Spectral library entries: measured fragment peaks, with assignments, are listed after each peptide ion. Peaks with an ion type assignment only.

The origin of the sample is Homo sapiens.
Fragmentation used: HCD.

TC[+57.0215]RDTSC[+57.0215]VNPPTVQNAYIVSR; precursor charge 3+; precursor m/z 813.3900
```
[101.0715,3] imm Q
[136.0760,10] imm Y
[175.1193,10] y1
[189.0872,11] int. TS
[201.1236,3] int. TV
[217.0822,10] int. DT
[262.1514,5] y2
[267.1091,6] b4(2+)
[278.1503,5] int. PPT-H2O
[296.1606,6] int. PPT
[361.2202,7] y3
[474.3045,7] y4
[523.2881,4] int. PPTVQ
[587.2385,4] b10-H2O(2+)
[624.3425,7] y11(2+)
[637.3699,12] y5
[663.8629,6] y12-H2O(2+)
[664.3591,9] y12-NH3(2+)
[672.8682,100] y12(2+)
[686.2936,4] b12-H2O(2+)
[708.4081,9] y6
[822.4484,20] y7
[933.4811,3] y8-NH3
[950.5100,26] y8
[1049.5737,10] y9
[1076.4176,9] b9-H2O
[1150.6243,11] y10
[1247.6766,27] y11
[1344.7296,22] y12
```
Posterior probability: 0.99

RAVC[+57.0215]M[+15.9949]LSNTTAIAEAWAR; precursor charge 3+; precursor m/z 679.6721
```
[102.0554,17] imm E
[143.1180,11] int. AV-CO
[157.1334,21] int. AI-CO
[158.0919,12] y1-NH3
[159.0916,25] imm W
[171.1128,16] int. AV
[173.1283,11] int. LS-CO
[175.1190,62] y1
[183.1125,15] int. LS-H2O
[185.1282,15] int. AI
[201.0868,11] int. AE
[201.1233,22] int. LS
[216.0978,12] int. NT
[244.1281,11] b4(2+)
[246.1559,11] y2
[327.2135,17] b3
[415.2081,12] y3-NH3
[417.7022,12] b7(2+)
[432.2347,14] y3
[487.2449,22] b4
[503.2735,50] y4
[570.2826,12] b5-CH4SO
[632.3145,46] y5
[634.2773,33] b5
[703.3515,100] y6
[719.3678,16] a6
[747.3629,29] b6
[770.3970,12] b7-CH4SO
[816.4352,62] y7
[834.3931,22] b7
[884.4402,13] b8-CH4SO
[887.4720,51] y8
[948.4391,18] b8
[988.5246,17] y9
```
Posterior probability: 0.99

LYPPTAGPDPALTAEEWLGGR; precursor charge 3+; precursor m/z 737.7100
```
[102.0557,29] imm E
[136.0760,100] imm Y
[158.0933,17] y1-NH3
[159.0918,51] imm W
[175.1194,54] y1
[226.1195,16] int. AGP
[228.1348,12] int. LGG
[232.1408,15] y2
[249.1604,27] a2
[277.1550,11] b2
[289.1623,43] y3
[402.2474,32] y4
[588.3265,42] y5
[699.3596,10] y6-H2O
[717.3708,35] y6
[828.4009,12] y7-H2O
[846.4140,45] y7
[917.4529,43] y8
[1018.5041,37] y9
```
Posterior probability: 0.99